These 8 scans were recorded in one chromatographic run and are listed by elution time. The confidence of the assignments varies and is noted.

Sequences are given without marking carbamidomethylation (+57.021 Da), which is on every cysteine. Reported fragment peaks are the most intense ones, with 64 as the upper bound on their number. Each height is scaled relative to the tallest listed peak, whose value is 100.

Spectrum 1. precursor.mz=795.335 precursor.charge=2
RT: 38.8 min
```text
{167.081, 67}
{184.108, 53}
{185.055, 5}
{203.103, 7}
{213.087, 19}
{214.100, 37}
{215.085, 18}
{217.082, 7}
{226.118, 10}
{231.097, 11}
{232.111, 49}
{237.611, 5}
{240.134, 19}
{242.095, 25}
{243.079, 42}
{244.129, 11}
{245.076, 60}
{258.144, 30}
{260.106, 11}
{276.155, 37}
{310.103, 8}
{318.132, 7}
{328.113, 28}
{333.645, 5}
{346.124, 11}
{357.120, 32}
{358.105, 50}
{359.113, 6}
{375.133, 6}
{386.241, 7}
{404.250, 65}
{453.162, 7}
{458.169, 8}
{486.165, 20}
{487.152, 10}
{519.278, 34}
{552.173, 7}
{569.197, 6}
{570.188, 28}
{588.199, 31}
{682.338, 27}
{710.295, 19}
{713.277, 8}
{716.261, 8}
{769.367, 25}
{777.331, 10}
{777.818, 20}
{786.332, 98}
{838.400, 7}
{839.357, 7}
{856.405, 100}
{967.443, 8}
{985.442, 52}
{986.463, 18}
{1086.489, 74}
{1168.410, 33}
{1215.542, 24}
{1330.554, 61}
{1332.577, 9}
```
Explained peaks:
y2 +EK 276.155
y3 +K 404.250
y4 +D 519.278
y5 +Y 682.338
y6 +S 769.367
y7 +S 856.405
y11 1330.554
b2 +QM 260.106
y2-H2O 258.144
y3-H2O 386.241
y7-H2O 838.400
b2-H2O 242.095
b2-NH3 243.079
b6-H2O 716.261
b10-H2O 1168.410
b12-H2O(2+) 713.277
a2 232.111
p-H2O(2+) 786.332
internal ET-CO 203.103
internal ET-H2O 213.087
internal TD 217.082
internal ET 231.097
internal DK 244.129
internal ETD-H2O 328.113
internal ETD 346.124
internal DSSY 453.162
Sequences that fit:
- QMEETDSSYDKEK - confident, 99%
Matched intensity: 51% | Bond coverage: 7 of 12 | Order taken from the database: Q1-M2, E3-D6, E12-K13

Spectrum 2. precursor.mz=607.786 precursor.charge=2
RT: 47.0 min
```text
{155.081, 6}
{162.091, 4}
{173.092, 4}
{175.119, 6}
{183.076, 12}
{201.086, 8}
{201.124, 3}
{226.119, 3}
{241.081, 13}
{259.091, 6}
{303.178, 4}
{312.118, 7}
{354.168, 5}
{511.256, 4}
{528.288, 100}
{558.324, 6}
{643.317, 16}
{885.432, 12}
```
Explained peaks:
y1 +R 175.119
y2 +Q 303.178
y4 +PQ 528.288
y5 +D 643.317
y7 +EI 885.432
b2 +EA 201.086
y4-NH3 511.256
b2-H2O 183.076
b3-H2O 312.118
a2 173.092
internal PQ 226.119
internal EE-H2O 241.081
internal EE 259.091
Sequences that fit:
- EAEEIDPQQR - confident, 99%
Matched intensity: 89% | Bond coverage: 6 of 9 | Order taken from the database: E1-A2, E4-I5, P7-Q8

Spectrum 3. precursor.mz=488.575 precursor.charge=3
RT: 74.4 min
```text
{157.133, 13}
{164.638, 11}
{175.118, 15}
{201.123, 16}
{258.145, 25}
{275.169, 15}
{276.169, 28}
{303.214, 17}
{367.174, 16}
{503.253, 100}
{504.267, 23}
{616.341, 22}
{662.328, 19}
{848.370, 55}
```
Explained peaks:
y2 +QK 275.169
y4 +NN 503.253
y5 +L 616.341
b2 +FK 276.169
b6(2+) 367.174
b7 +D 848.370
y2-NH3 258.145
Sequences that fit:
- FKIDNDDLNNQK - fairly confident, 90%
Matched intensity: 70% | Bond coverage: 5 of 11 | Order taken from the database: F1-K2, I3-D6, Q11-K12

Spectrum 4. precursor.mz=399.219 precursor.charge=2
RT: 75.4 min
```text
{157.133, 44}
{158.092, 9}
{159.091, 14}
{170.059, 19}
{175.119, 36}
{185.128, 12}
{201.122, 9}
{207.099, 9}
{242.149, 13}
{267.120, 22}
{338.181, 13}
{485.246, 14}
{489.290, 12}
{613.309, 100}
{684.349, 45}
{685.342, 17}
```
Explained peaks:
y1 +R 175.119
y2 +Y 338.181
y3 +F 485.246
y5 +GA 613.309
y6 +A 684.349
b2 +LA 185.128
b3 +G 242.149
y1-NH3 158.092
a2 157.133
Sequences that fit:
- LAGAFYR - confident, 99%
Matched intensity: 74% | Bond coverage: 6 of 6 | Order taken from the database: none

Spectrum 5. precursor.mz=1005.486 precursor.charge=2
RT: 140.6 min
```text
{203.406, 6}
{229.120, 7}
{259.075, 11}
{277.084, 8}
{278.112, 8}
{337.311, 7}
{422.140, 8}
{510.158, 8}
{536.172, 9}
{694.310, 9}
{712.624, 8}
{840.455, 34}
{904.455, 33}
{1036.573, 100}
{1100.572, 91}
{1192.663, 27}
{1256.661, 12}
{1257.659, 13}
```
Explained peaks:
y8 904.455
y10 +PV 1100.572
y12 +GV 1256.661
b2 +EM(ox) 277.084
y8-CH4SO 840.455
y10-CH4SO 1036.573
y12-CH4SO 1192.663
b2-H2O 259.075
b3-H2O 422.140
b4-H2O 536.172
internal VE 229.120
internal YN 278.112
y12 M+1 1257.659
Sequences that fit:
- EM(ox)YNSLGVPVPGM(ox)VESIR - tentative, 60%

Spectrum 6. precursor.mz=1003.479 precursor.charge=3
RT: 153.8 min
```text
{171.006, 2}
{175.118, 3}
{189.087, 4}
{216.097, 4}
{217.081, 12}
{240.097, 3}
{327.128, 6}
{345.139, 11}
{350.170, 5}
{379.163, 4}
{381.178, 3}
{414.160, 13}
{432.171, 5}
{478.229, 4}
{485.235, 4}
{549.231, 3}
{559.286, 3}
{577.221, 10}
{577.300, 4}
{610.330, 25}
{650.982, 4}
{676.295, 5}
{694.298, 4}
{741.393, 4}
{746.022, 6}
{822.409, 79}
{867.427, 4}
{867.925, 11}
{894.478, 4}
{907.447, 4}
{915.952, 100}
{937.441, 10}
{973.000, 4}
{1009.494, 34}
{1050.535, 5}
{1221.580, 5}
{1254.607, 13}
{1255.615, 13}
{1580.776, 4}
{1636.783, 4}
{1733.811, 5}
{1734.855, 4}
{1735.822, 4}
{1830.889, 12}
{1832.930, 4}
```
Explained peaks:
y1 +R 175.118
y5 610.330
y7 +PD 822.409
y8 +D 937.441
y11 +GFI 1254.607
y15 1636.783
y16(2+) +P 867.427
y17 +P 1830.889
y17(2+) 915.952
b2 +SE 217.081
b3 +Q 345.139
b4 +S 432.171
b6 +YV 694.298
y17-NH3(2+) 907.447
b3-H2O 327.128
b4-H2O 414.160
b5-H2O 577.221
b6-H2O 676.295
a2 189.087
internal QS 216.097
internal SYV 350.170
internal QSY 379.163
internal PGPE 381.178
internal QSYV 478.229
internal PDSGK 485.235
internal PPGPEV 577.300
y11 M+1 1255.615
Sequences that fit:
- SEQSYVLQAGDPPGPEVGFIDPDSGKYR - fairly confident, 90%
Matched intensity: 77% | Bond coverage: 12 of 27 | Order taken from the database: S1-E2, Y5-V6, L7-D11, G14-V17, G18-I20, P22-D23, S24-Y27

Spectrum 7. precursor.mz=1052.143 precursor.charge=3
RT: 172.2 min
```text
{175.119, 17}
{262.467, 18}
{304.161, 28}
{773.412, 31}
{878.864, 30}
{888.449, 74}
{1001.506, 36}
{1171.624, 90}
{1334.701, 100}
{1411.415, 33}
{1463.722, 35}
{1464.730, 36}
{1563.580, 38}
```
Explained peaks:
y1 +R 175.119
y2 +E 304.161
y6 773.412
y7 +D 888.449
y10 +GLI 1171.624
y11 +Y 1334.701
y12 +E 1463.722
b13 1563.580
y12 M+1 1464.730
Sequences that fit:
- DTDRDYYM(ox)SAEEAKEYGLIDQVIEER - fairly confident, 90%
Matched intensity: 79% | Bond coverage: 8 of 25 | Order taken from the database: D1-A13, G17-I19, Q21-E24

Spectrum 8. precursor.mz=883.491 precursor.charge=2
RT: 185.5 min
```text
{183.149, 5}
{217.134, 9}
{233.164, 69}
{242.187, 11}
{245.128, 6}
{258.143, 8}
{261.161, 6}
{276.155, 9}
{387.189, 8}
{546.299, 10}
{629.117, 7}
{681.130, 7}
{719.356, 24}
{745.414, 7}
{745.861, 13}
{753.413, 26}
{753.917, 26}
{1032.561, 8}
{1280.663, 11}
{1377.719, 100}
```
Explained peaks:
y2 +EK 276.155
y6 719.356
y9 +SLI 1032.561
y11 +FT 1280.663
y12 +P 1377.719
y13(2+) +K 753.413
b2 +FI 261.161
y2-H2O 258.143
y3-H2O 387.189
a2 233.164
internal PF-CO 217.134
internal IK 242.187
internal PF 245.128
y13(2+) M+1 753.917
Sequences that fit:
- FIKPFTSLINSLEEK - fairly confident, 90%
Matched intensity: 87% | Bond coverage: 6 of 14 | Order taken from the database: F1-I2, F5-T6, S7-I9, N10-E13, E14-K15

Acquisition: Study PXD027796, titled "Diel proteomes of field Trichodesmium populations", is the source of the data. Sample details: organism: Trichodesmium; material: colonies of mixed morphology; setting: open ocean surface, subtropical Atlantic; extract: SDS protein extract, tryptic digest. The digesting enzyme was trypsin. Tandem mass spectra were obtained on Q Exactive HF.